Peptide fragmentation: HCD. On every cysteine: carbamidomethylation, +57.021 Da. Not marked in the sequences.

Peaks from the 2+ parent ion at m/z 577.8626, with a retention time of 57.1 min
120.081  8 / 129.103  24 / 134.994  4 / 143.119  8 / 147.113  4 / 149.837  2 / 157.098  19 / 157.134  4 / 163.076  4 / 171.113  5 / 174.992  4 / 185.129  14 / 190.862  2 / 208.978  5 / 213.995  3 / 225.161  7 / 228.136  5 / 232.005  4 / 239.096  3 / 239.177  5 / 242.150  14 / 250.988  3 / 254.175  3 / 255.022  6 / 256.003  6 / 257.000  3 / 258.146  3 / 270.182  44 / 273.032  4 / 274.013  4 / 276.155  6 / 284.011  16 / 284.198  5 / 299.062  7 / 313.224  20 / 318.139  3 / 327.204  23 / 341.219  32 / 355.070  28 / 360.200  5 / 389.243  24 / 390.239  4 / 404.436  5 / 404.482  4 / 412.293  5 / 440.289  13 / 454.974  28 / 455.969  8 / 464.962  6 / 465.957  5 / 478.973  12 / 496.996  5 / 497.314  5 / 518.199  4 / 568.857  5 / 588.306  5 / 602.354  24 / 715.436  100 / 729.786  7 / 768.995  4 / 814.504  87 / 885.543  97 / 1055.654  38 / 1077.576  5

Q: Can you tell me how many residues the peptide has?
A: 11 residues.

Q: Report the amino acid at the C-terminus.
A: The residue is lysine (K).

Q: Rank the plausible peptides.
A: VGLAVLNVLEK
ID confidence: 99%

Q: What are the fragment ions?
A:
mz,ion
129.103,a2
143.119,internal GL-CO
147.113,y1
157.098,b2
157.134,internal LA-CO
171.113,internal GL
185.129,internal LA
228.136,internal LN
242.150,internal GLA
258.146,y2-H2O
270.182,b3
276.155,y2
284.198,internal LAV
313.224,a4
327.204,internal VLN
341.219,b4
389.243,y3
412.293,a5
440.289,b5
568.857,precursor-H2O(2+)
602.354,y5
715.436,y6
814.504,y7
885.543,y8
1055.654,y10

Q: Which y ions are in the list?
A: y1, y2, y3, y5, y6, y7, y8 and y10.

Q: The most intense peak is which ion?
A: Ion: y6. m/z: 715.436. Corresponds to the last 6 residues (LNVLEK), charge 1+.

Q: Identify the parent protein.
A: 5-phosphohydroxy-L-lysine phospho-lyase (PHYKPL, Q8IUZ5), residues 319 to 329.

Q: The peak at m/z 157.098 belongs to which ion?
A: m/z 157.098 is due to b2, that is, the first 2 residues (VG), charge 1+.